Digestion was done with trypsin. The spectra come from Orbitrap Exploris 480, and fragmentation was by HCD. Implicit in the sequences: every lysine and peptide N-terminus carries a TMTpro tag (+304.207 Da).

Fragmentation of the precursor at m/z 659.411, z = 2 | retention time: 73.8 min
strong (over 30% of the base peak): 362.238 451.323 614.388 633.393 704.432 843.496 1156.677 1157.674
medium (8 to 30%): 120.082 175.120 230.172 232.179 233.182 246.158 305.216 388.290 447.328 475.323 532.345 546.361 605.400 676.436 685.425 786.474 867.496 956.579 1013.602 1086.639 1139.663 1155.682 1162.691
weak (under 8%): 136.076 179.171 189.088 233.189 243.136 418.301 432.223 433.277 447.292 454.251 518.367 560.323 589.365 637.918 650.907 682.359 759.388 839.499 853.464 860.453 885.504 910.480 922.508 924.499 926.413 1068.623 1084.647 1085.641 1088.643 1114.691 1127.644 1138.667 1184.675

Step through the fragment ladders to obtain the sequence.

The 2+ precursor ion, m/z 659.411, has neutral mass 1316.807 Da.

y ladder, starting at 19.018 for water plus a proton, read from the C-terminus:
y1 451.323: +432.305 = K(+304.21)
y2 614.388: +163.065 = Y
y3 685.425: +71.037 = A
y4 786.474: +101.049 = T
y5 843.496: +57.022 = G
y6 956.579: +113.083 = L/I
Remaining mass between the last y ion and MH+: 361.24 = G with the terminal +304.21

The b ions, taken from the N-terminus, build up from a proton (1.007):
b1 362.238: +361.231 = G with the terminal +304.21
b2 475.323: +113.085 = L/I
b3 532.345: +57.022 = G
b4 633.393: +101.048 = T
b5 704.432: +71.039 = A
b6 867.496: +163.064 = Y
The gap from the last b ion to the whole peptide (MH+, less water) is 432.31, which corresponds to K(+304.21)

Answer: the peptide is GIGTAYK, with calculated mass 1316.795 Da. The ladders do not distinguish L from I.

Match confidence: 99%
Ions assigned:
- Imm-Y, 136.076
- tag ion, 305.216
- b1, 362.238
- a2, 447.328
- y1, 451.323
- b2, 475.323
- b3, 532.345
- a4, 605.400
- y2, 614.388
- b4, 633.393
- a5, 676.436
- y3, 685.425
- b5, 704.432
- y4, 786.474
- a6, 839.499
- y5, 843.496
- b6, 867.496
- y6, 956.579